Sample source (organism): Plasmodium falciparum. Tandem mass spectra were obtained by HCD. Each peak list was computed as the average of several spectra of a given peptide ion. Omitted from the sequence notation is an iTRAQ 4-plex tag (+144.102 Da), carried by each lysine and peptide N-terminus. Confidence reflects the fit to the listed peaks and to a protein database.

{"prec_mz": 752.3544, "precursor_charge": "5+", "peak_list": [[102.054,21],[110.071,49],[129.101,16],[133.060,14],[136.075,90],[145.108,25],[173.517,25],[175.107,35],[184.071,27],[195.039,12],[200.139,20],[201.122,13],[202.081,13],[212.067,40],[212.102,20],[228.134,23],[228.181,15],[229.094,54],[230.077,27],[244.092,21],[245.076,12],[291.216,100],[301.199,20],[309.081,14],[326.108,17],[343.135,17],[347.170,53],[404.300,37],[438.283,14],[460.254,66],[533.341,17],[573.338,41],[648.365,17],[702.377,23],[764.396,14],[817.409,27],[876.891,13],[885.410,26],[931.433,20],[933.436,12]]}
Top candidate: SDIIEDNFNNNINNNINYNNHNNNHDEIK 90%
Mods: only the fixed ones; Molecular formula: C151[13C]6H237N49[15N]2O57; Explained intensity: 70%; Backbone bonds with an ion: 10 of 28
What each peak is: 102.054 [immonium E]; 110.071 [immonium H]; 136.075 [immonium Y]; 145.108 [whole tag]; 200.139 [int. NI-CO]; 202.081 [int. DN-CO]; 228.134 [int. NI]; 229.094 [int. NN]; 230.077 [int. DN]; 245.076 [int. ED]; 291.216 [y1]; 343.135 [int. NNN]; 347.170 [b2]; 404.300 [y2]; 460.254 [b3]; 533.341 [y3]; 573.338 [b4]; 648.365 [y4]; 702.377 [b5]; 817.409 [b6]; 876.891 [y13-NH3²⁺]; 885.410 [y13²⁺]; 933.436 [y14-NH3²⁺]